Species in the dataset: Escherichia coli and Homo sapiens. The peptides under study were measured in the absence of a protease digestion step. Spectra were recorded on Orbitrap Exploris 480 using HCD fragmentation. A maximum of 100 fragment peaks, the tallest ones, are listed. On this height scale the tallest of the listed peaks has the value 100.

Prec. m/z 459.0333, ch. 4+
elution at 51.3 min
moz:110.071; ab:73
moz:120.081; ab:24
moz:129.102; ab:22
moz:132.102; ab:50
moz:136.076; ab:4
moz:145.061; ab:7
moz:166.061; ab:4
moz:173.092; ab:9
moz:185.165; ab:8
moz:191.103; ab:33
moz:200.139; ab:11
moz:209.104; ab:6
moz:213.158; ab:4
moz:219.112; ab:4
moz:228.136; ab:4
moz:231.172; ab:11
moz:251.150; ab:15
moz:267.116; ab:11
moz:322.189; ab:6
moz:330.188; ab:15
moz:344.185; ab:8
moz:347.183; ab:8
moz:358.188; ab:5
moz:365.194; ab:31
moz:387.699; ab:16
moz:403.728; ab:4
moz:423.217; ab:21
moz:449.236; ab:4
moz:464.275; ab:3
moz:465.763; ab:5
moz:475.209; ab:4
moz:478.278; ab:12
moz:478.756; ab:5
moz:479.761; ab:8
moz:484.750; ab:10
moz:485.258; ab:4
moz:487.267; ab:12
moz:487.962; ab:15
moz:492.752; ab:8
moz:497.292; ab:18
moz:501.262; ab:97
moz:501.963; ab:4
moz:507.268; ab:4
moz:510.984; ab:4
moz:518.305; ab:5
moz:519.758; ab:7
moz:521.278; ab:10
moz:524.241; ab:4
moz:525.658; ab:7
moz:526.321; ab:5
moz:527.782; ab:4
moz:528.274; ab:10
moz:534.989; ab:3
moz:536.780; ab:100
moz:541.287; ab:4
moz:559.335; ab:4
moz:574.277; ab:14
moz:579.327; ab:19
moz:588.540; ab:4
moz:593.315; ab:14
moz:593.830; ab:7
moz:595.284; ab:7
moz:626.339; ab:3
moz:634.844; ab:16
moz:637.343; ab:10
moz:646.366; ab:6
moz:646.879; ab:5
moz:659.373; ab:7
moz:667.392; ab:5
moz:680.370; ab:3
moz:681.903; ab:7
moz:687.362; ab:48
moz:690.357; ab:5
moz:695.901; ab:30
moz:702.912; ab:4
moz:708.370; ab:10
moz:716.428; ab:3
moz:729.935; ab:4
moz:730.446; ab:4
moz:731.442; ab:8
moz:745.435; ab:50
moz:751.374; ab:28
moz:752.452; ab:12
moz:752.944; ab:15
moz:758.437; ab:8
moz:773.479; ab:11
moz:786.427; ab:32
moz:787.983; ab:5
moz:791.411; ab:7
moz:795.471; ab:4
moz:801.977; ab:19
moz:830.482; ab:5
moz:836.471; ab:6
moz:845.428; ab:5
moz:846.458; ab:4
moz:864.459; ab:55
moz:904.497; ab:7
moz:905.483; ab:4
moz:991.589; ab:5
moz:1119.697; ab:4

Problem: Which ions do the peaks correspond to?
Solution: y1 +L (132.102) | y2 +V (231.172) | b7 (716.428) | b9 +FK (991.589) | b10 +K (1119.697) | b12++ +GD (646.366) | b13++ +V (695.901) | b13+++ (464.275) | b14++ +V (745.435) | b14+++ (497.292) | b15++ +I (801.977) | b15+++ (534.989) | y2-H2O (213.158) | y13-H2O++ (730.446) | b8-NH3 (846.458) | a2 (129.102) | immonium F (120.081)

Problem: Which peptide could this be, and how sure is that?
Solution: VGKARGFFKKGDVVIVL
Estimated probability: 99%

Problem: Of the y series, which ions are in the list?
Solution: y1 and y2.

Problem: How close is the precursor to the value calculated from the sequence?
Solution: Compared with the calculated m/z (459.0332), the error amounts to +0.3 ppm.

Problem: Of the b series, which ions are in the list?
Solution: b7, b9, b10, b12, b13, b14 and b15.